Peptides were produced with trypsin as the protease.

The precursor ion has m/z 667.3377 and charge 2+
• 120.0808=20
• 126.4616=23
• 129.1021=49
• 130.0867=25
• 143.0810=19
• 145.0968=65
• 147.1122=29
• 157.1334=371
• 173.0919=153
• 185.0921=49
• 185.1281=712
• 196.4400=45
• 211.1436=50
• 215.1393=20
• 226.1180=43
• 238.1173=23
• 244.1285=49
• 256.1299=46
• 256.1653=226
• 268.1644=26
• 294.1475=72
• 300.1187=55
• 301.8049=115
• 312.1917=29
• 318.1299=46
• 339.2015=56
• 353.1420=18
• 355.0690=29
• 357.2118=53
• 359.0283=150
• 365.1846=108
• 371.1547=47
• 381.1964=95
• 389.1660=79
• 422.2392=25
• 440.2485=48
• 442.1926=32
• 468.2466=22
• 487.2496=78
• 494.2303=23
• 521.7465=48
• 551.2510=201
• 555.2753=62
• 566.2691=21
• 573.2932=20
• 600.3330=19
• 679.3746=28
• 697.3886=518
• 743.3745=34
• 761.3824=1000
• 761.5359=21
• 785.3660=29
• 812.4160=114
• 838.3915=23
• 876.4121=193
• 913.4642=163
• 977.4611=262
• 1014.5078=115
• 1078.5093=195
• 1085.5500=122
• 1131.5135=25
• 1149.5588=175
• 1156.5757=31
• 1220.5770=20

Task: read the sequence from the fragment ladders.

The precursor ion at m/z 667.3377 carries charge 2+, so its neutral mass is 1332.661 Da.

y series (read from the C-terminus; start 19.018, water plus a proton):
y1 147.1122: +128.0944 = K
y2 294.1475: +147.0353 = M(+15.99)
y3 365.1846: +71.0371 = A
y4 494.2303: +129.0457 = E
y5 551.2510: +57.0207 = G
y7 761.3824: +210.1314 = a gap that could be L/I + P
y8 876.4121: +115.0297 = D
y9 977.4611: +101.0490 = T
y10 1078.5093: +101.0482 = T
y11 1149.5588: +71.0495 = A
y12 1220.5770: +71.0182 = A
From the last y ion to the whole peptide (MH+): 113.09 = L/I

From the N-terminus, the b series, with one proton (1.007) as its origin:
b2 185.1281: +184.1208 = a gap that could be A + L/I
b3 256.1653: +71.0372 = A
b4 357.2118: +101.0465 = T
b6 573.2932: +216.0814 = a gap that could be D + T, or E + S

Putting the steps together: LAATTD(210.1314 Da)GEAM[Oxidation]K. This is not a full sequence. L is written for L/I.

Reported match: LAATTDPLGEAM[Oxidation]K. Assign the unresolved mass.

210.1314 = PL (calculated 210.137)
Calculated mass 1332.660 Da; observed 1332.661 Da.

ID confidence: 99%
Ion assignments: y7 = 761.3824, b2 = 185.1281, y7-CH4SO = 697.3886, a2 = 157.1334, y9 = 977.4611, b3 = 256.1653, y5 = 551.2510, y10 = 1078.5093, y8 = 876.4121, y11 = 1149.5588, y9-CH4SO = 913.4642, AT internal = 173.0919, y11-CH4SO = 1085.5500, y10-CH4SO = 1014.5078, y8-CH4SO = 812.4160, y3 = 365.1846, y7^2 = 381.1964, ATTD internal = 389.1660, y5-CH4SO = 487.2496, y2 = 294.1475, AT-CO internal = 145.0968, b6-H2O = 555.2753, b4-H2O = 339.2015, TTD-H2O internal = 300.1187, b4 = 357.2118, PL internal = 211.1436, AAT internal = 244.1285, y1-H2O = 129.1021, b5-H2O = 440.2485, TTD internal = 318.1299, AAT-H2O internal = 226.1180, y7-H2O = 743.3745, y12-CH4SO = 1156.5757, y1 = 147.1122, PLG internal = 268.1644, y1-NH3 = 130.0867, y4 = 494.2303, PLGEA internal = 468.2466, y11-H2O^2 = 566.2691, y12 = 1220.5770, b6 = 573.2932, AA internal = 143.0810, y6-CH4SO = 600.3330